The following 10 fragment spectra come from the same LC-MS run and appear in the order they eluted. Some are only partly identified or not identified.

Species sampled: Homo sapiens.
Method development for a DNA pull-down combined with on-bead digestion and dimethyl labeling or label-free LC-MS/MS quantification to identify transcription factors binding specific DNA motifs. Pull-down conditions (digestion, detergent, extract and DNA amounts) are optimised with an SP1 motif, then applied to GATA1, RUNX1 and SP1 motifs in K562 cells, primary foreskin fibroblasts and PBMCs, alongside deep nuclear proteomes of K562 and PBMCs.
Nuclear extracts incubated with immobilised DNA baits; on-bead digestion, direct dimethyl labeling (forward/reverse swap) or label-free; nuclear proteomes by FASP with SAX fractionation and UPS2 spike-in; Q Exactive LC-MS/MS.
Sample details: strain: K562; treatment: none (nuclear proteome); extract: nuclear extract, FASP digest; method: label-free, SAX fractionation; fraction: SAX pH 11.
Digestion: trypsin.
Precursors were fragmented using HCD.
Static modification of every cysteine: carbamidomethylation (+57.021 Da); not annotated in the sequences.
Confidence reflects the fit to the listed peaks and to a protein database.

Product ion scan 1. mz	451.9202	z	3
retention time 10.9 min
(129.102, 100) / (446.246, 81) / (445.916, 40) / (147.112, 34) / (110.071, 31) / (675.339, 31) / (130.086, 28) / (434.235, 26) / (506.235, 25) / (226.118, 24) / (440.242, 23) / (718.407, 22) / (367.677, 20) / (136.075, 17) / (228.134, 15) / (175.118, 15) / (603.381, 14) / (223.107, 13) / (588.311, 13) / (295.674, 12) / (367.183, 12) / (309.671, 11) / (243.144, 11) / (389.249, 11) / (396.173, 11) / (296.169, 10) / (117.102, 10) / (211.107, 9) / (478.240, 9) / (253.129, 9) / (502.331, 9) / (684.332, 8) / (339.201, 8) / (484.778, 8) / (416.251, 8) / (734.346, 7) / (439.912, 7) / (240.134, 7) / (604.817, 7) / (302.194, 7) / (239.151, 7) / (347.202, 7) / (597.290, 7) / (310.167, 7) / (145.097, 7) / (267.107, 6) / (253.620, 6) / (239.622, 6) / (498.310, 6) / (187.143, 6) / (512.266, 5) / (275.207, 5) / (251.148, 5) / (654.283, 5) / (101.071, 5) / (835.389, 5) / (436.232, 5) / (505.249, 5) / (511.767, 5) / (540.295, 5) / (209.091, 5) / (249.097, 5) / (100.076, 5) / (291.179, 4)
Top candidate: QKEHLDTLNKK (firm)
Monoisotopic mass: 1352.7412 Da | Taxon: Homo sapiens | Measured neutral mass: 1352.739 Da | Residues the ladder does not order: Q1-E3
Peak assignments: 129.102 = y1-H2O, 446.246 = precursor-NH3³⁺, 445.916 = precursor-H2O³⁺, 147.112 = y1, 110.071 = Imm-H, 130.086 = y1-NH3, 506.235 = b4-NH3, 718.407 = y6, 367.677 = b6-NH3²⁺, 228.134 = internal LN, 603.381 = y5, 367.183 = b6-H2O²⁺, 309.671 = b5-H2O²⁺, 243.144 = internal NK, 389.249 = y3, 253.129 = b4-H2O²⁺, 502.331 = y4, 484.778 = y8²⁺, 416.251 = y7²⁺, 734.346 = b6-NH3, 240.134 = b2-NH3, 302.194 = y5²⁺, 239.151 = b2-H2O, 310.167 = b5-NH3²⁺, 267.107 = internal EH, 253.620 = b4-NH3²⁺, 275.207 = y2, 251.148 = internal HL, 101.071 = a1, 835.389 = b7-NH3, 505.249 = b4-H2O, 540.295 = y9-H2O²⁺, 249.097 = internal EH-H2O

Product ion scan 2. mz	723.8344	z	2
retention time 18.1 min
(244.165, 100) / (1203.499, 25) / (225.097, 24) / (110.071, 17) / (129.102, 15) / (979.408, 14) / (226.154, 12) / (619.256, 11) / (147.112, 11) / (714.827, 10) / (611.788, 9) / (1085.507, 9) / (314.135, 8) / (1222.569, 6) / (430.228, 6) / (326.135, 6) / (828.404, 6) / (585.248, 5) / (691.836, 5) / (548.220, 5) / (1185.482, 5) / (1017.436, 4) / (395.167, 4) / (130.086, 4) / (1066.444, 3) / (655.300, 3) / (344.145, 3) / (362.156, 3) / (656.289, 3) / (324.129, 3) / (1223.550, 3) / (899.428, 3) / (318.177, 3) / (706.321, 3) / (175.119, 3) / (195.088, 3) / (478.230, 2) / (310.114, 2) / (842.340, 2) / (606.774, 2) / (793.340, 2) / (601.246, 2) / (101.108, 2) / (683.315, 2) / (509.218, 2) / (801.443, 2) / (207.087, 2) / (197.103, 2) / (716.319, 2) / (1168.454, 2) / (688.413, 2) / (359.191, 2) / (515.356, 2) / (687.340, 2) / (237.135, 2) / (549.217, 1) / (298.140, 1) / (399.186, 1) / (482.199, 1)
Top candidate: HSHGEAPSVDADPK (firm)
Monoisotopic mass: 1445.6535 Da | Taxon: Homo sapiens | Measured neutral mass: 1445.654 Da | Residues the ladder does not order: G4-E5, P7-D10
Peak assignments: 244.165 = y2, 1203.499 = b12, 225.097 = b2, 110.071 = Imm-H, 129.102 = y1-H2O, 226.154 = y2-H2O, 619.256 = b6, 147.112 = y1, 714.827 = precursor-H2O²⁺, 611.788 = y12²⁺, 1085.507 = y11, 1222.569 = y12, 430.228 = y4, 828.404 = y8, 585.248 = internal PSVDAD, 548.220 = b5, 1185.482 = b12-H2O, 1017.436 = b10, 395.167 = internal HGEA, 130.086 = y1-NH3, 655.300 = y13²⁺, 344.145 = b3-H2O, 362.156 = b3, 324.129 = internal HGE, 195.088 = internal HG, 601.246 = b6-H2O, 101.108 = Imm-K, 509.218 = b10²⁺, 207.087 = b2-H2O, 197.103 = a2, 359.191 = y3, 298.140 = internal EAP, 399.186 = internal PSVD

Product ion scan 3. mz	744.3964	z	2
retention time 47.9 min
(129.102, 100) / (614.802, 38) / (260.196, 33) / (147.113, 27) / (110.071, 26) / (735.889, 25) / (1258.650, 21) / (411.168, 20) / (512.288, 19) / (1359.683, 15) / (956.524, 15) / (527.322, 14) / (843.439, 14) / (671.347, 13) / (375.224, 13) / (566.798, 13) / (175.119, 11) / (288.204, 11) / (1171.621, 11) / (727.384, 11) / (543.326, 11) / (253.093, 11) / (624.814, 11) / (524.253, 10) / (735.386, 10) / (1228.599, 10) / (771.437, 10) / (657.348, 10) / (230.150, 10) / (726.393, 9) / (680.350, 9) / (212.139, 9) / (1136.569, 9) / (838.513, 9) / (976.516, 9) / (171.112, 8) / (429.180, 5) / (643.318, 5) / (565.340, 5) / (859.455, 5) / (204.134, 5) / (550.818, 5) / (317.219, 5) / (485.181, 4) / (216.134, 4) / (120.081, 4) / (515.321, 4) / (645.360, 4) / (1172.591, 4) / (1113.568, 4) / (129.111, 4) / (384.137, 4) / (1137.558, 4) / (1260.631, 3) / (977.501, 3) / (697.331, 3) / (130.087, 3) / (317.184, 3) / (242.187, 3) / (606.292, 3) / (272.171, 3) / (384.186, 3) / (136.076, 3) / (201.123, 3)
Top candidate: KTSSQLVTMHDLK (firm)
Monoisotopic mass: 1486.7814 Da | Taxon: Homo sapiens | Measured neutral mass: 1486.778 Da | Residues the ladder does not order: S4-Q5, V7-T8
Peak assignments: 129.102 = y1-H2O, 614.802 = b11²⁺, 260.196 = y2, 147.113 = y1, 110.071 = Imm-H, 735.889 = precursor-NH3²⁺, 1258.650 = y11, 512.288 = y4, 1359.683 = y12, 956.524 = y8, 843.439 = y7, 671.347 = b12²⁺, 375.224 = y3, 1171.621 = y10, 253.093 = internal HD, 735.386 = precursor-H2O²⁺, 1228.599 = b11, 230.150 = b2, 680.350 = y12²⁺, 212.139 = b2-H2O, 976.516 = b9, 643.318 = y5, 485.181 = internal TMHD, 645.360 = b6, 1113.568 = b10, 384.137 = internal MHD, 130.087 = y1-NH3, 317.184 = b3, 242.187 = y2-H2O, 606.292 = b11-NH3²⁺, 201.123 = internal VT

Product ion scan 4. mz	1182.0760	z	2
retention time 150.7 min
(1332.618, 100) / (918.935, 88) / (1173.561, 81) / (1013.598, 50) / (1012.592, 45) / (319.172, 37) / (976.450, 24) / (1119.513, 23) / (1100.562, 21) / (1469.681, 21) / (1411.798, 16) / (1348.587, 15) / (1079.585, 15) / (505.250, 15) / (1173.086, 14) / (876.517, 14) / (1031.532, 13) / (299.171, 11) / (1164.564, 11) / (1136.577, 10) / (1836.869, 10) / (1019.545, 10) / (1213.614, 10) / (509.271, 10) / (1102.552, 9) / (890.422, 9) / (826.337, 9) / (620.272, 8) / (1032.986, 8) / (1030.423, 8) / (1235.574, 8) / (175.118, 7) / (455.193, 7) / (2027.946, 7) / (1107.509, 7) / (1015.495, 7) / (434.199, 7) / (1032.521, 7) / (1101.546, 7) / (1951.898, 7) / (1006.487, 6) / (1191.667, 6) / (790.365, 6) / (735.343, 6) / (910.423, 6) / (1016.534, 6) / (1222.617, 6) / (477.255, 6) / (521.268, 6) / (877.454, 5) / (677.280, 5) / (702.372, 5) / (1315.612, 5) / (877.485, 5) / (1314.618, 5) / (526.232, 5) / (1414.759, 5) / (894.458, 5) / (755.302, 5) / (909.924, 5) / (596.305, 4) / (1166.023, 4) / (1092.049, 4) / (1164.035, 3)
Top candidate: QAVIN(deam)GPNVHPGASMVINEDGSR (firm)
Monoisotopic mass: 2362.1336 Da | Taxon: Homo sapiens | Measured neutral mass: 2362.137 Da | Residues the ladder does not order: Q1-V3, P7-V9, G12-A13, S14-V16, N18-E19, G21-S22
Peak assignments: 1332.618 = y13, 918.935 = y18²⁺, 1173.561 = precursor-NH3²⁺, 319.172 = y3, 976.450 = y19²⁺, 1469.681 = y14, 1031.532 = b10, 299.171 = b3, 1836.869 = y18, 509.271 = b5-H2O, 890.422 = y17²⁺, 1032.986 = y20²⁺, 1235.574 = y12, 175.118 = y1, 2027.946 = b20-NH3, 1107.509 = y10, 434.199 = y4, 1951.898 = y19, 790.365 = y7, 735.343 = y14²⁺, 910.423 = y18-NH3²⁺, 877.454 = b9-NH3, 677.280 = y6, 1315.612 = y13-NH3, 1314.618 = y13-H2O, 894.458 = b9, 909.924 = y18-H2O²⁺

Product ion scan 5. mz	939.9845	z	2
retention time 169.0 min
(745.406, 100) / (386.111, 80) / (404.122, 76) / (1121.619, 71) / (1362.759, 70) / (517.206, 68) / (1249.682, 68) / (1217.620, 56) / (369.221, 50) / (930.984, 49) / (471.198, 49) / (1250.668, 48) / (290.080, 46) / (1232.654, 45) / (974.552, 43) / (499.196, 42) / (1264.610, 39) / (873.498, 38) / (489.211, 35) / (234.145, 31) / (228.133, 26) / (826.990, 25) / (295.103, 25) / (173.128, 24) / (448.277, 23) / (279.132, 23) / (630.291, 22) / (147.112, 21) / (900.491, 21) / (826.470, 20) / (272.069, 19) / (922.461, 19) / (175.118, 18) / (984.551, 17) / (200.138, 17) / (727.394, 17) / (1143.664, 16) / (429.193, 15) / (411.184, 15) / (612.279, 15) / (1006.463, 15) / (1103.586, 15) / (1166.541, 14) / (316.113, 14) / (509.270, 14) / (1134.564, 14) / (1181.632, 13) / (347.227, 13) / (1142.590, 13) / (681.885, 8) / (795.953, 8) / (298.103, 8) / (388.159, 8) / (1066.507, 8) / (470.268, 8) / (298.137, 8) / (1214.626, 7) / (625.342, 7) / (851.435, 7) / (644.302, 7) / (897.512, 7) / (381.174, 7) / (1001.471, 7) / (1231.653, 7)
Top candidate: ECNIIQFTKPAETLSK (firm)
Monoisotopic mass: 1877.9557 Da | Taxon: Homo sapiens | Measured neutral mass: 1877.954 Da | Residues the ladder does not order: E1-C2, P10-E12
Peak assignments: 745.406 = y7, 386.111 = b3-H2O, 404.122 = b3, 1121.619 = y10, 1362.759 = y12, 517.206 = b4, 1249.682 = y11, 930.984 = precursor-H2O²⁺, 290.080 = b2, 1232.654 = y11-NH3, 974.552 = y9, 499.196 = b4-H2O, 873.498 = y8, 489.211 = a4, 234.145 = y2, 228.133 = internal NI, 448.277 = y4, 630.291 = b5, 147.112 = y1, 272.069 = b2-H2O, 200.138 = internal NI-CO, 727.394 = y7-H2O, 612.279 = b5-H2O, 1006.463 = b8, 1134.564 = b9, 347.227 = y3, 681.885 = y12²⁺, 298.137 = internal PAE, 625.342 = y11²⁺, 1231.653 = y11-H2O

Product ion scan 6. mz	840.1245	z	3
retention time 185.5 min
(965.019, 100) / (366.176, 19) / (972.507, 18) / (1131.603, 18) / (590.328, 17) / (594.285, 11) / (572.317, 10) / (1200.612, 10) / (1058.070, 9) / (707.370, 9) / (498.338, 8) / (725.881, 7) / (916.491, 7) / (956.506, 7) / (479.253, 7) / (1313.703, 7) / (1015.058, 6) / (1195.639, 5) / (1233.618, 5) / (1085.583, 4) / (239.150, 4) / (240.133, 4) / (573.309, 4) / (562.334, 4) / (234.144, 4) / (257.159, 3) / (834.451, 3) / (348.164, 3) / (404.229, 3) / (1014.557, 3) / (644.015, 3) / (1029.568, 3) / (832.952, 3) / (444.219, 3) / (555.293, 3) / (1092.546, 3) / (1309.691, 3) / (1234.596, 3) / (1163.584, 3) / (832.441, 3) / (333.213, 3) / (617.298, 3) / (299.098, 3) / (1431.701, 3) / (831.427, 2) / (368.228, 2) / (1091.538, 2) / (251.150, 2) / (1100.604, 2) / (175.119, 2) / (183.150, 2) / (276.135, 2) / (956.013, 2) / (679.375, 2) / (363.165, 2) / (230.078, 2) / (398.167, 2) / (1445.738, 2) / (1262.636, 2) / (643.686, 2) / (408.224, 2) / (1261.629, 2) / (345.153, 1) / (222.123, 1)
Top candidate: KQFSVPPAPTRPSCPAVAEIPLR (good)
Monoisotopic mass: 2517.3526 Da | Taxon: Homo sapiens | Measured neutral mass: 2517.352 Da | Residues the ladder does not order: P7-A8, P9-R11, P12-E19, I20-L22
Peak assignments: 965.019 = y18²⁺, 1131.603 = y21²⁺, 590.328 = b5, 572.317 = b5-H2O, 1058.070 = y20²⁺, 498.338 = y4, 916.491 = y17²⁺, 956.506 = y18-NH3²⁺, 1015.058 = y19²⁺ 13C, 1195.639 = y22²⁺, 239.150 = b2-H2O, 240.133 = b2-NH3, 562.334 = a5, 257.159 = b2, 834.451 = precursor-NH3³⁺, 404.229 = b3, 1014.557 = y19²⁺, 1309.691 = y12, 832.441 = y15²⁺, 368.228 = y3-NH3, 175.119 = y1, 276.135 = internal QF, 956.013 = y18-H2O²⁺, 363.165 = internal QFS, 345.153 = internal QFS-H2O

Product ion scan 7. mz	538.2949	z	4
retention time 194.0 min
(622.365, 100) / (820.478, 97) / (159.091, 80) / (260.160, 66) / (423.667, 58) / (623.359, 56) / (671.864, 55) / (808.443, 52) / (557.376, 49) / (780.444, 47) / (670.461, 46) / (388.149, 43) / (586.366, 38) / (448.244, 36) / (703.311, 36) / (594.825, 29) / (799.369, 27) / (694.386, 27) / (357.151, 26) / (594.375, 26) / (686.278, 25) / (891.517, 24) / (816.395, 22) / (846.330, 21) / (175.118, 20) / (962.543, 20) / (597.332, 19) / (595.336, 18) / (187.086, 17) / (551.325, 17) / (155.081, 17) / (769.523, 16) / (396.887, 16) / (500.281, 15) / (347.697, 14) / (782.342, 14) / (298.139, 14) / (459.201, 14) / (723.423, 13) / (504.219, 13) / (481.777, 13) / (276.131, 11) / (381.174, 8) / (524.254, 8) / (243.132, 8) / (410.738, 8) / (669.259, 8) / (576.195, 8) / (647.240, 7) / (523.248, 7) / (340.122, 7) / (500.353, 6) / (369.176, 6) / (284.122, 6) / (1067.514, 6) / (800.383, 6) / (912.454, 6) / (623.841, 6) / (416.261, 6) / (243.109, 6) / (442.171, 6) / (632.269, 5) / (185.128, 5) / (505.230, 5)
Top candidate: AREEAPGPPGVSRADMLKLR (tentative); alternatively EDSAPSKPVVGIIYPPPEVR (speculative)
Measured neutral mass: 2149.150 Da
Peak assignments for the first candidate: 623.359 = y11²⁺, 175.118 = y1

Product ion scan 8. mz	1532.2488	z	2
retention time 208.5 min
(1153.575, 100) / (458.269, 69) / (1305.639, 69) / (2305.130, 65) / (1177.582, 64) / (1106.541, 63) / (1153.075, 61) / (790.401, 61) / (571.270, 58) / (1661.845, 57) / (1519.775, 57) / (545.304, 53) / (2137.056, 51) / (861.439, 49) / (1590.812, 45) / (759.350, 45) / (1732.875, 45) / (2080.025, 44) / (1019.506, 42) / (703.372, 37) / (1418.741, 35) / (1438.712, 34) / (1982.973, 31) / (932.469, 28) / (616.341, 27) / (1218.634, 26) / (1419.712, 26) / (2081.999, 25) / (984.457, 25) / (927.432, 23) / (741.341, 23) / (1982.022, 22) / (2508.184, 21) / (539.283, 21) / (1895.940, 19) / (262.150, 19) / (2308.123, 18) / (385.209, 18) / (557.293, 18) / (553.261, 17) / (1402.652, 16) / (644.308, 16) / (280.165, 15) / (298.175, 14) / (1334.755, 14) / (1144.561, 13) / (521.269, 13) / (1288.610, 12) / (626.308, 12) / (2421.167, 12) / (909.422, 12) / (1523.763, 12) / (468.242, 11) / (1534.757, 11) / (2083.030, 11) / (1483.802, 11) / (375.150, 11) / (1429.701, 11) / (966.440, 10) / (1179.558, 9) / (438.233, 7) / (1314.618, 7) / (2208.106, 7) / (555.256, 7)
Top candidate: TSPVTASDPAGPSYAAATLQASSAASSASPVSR (firm)
Monoisotopic mass: 3062.4793 Da | Taxon: Homo sapiens | Measured neutral mass: 3062.483 Da | Residues the ladder does not order: T1-V4, T5-A6, S7-D8, P30-V31, S32-R33
Peak assignments: 1153.575 = y25²⁺ 13C, 458.269 = y4, 1305.639 = y14, 2305.130 = y25, 1177.582 = y13, 1106.541 = y12, 1153.075 = y25²⁺, 790.401 = y8, 571.270 = internal PVTASD, 1661.845 = y18, 1519.775 = y16, 545.304 = y5, 2137.056 = y23, 861.439 = y9, 1590.812 = y17, 759.350 = b8, 1732.875 = y19, 2080.025 = y22, 1019.506 = y11, 703.372 = y7, 1418.741 = y15, 1982.973 = y21, 932.469 = y10, 616.341 = y6, 984.457 = b11, 927.432 = b10, 741.341 = b8-H2O, 539.283 = b6-H2O, 1895.940 = y20, 262.150 = y2, 385.209 = b4, 557.293 = b6, 1402.652 = b15, 280.165 = internal PVT-H2O, 298.175 = internal PVT, 1144.561 = y25-NH3²⁺, 1288.610 = y14-NH3, 626.308 = b7-H2O, 909.422 = b10-H2O, 468.242 = b5-H2O, 375.150 = internal TASD, 1429.701 = y31-NH3²⁺, 966.440 = b11-H2O, 2208.106 = y24

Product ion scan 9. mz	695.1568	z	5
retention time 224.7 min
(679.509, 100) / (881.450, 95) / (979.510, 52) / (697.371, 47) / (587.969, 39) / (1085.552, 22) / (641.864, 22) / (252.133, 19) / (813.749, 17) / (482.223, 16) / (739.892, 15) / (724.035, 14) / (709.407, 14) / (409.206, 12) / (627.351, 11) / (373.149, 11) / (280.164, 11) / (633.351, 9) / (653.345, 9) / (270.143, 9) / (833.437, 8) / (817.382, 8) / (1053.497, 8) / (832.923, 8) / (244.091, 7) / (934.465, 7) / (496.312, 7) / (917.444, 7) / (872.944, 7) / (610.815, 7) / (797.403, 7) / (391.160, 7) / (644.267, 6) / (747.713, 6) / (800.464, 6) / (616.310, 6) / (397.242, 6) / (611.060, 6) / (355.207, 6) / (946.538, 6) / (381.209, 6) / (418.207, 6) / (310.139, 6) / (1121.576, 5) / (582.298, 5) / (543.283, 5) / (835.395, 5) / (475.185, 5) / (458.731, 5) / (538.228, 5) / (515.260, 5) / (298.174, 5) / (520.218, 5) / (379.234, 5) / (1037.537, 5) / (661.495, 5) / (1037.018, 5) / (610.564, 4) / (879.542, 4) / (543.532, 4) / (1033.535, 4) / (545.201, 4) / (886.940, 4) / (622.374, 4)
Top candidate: ENFFPVTVVPTAPDPVPADSVQRPSDAHTKPR (good)
Monoisotopic mass: 3470.7583 Da | Taxon: Homo sapiens | Measured neutral mass: 3470.748 Da | Residues the ladder does not order: E1-N2, P5-T7, P10-T11, P15-V16, S20-D26, A27-R32
Peak assignments: 881.450 = y16²⁺, 979.510 = y18²⁺, 587.969 = y16³⁺, 1085.552 = y20²⁺, 252.133 = internal PTA-H2O, 813.749 = y23³⁺, 482.223 = internal PTAPD, 739.892 = y13²⁺, 724.035 = y20³⁺, 709.407 = y6, 409.206 = internal PDPV, 373.149 = b3-H2O, 280.164 = internal PVT-H2O, 653.345 = y18³⁺, 270.143 = internal PTA, 817.382 = b7-H2O, 832.923 = y15²⁺, 244.091 = b2, 934.465 = b8, 496.312 = internal PVTVV, 917.444 = b8-NH3, 872.944 = y16-NH3²⁺, 797.403 = y14²⁺, 391.160 = b3, 747.713 = y21³⁺, 397.242 = internal PVTV, 355.207 = y6²⁺, 310.139 = internal PDP, 835.395 = b7, 538.228 = b4, 298.174 = internal PVT, 520.218 = b4-H2O, 1037.018 = y19²⁺, 1033.535 = b9

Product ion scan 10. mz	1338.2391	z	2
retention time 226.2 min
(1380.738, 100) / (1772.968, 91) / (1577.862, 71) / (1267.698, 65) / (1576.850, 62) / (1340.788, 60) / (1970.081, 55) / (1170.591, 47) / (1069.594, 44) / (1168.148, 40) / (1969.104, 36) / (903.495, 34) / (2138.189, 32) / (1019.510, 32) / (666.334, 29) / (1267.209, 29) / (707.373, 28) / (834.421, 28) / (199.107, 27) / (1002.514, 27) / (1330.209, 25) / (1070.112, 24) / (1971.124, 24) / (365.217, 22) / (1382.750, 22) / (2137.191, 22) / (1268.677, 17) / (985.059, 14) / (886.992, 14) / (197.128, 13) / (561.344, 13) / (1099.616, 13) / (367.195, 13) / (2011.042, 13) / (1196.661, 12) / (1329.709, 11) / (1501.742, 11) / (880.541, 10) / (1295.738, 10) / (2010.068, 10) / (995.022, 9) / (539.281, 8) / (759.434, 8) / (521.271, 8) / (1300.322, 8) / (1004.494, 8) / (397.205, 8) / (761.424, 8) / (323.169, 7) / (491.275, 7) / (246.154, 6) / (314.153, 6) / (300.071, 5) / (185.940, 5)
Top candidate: AAPTPTPAPVPVPVPLPAPAPAPHGEAR (good)
Monoisotopic mass: 2674.4595 Da | Taxon: Homo sapiens | Measured neutral mass: 2674.464 Da | Residues the ladder does not order: P3-T4, P5-T6, P7-A8, P9-V10, P11-V12, P15-L16, P17-A18, P19-A20, P21-A22, P23-E26, A27-R28
Peak assignments: 1380.738 = y14, 1772.968 = y18, 1577.862 = y16 13C, 1576.850 = y16, 1170.591 = y12, 1168.148 = y24²⁺, 1969.104 = y20, 903.495 = b10, 2138.189 = y22 13C, 666.334 = y6, 1267.209 = y26²⁺, 707.373 = b8, 834.421 = y8, 199.107 = internal PT, 1002.514 = y10, 1330.209 = precursor-NH3²⁺ 13C, 365.217 = internal PAPV, 2137.191 = y22, 985.059 = y20²⁺, 886.992 = y18²⁺, 197.128 = internal PV, 1099.616 = b12, 367.195 = internal APTP, 1196.661 = b13, 1329.709 = precursor-NH3²⁺, 1295.738 = b14, 539.281 = b6, 521.271 = b6-H2O, 397.205 = internal PTPT, 323.169 = b4-H2O, 246.154 = y2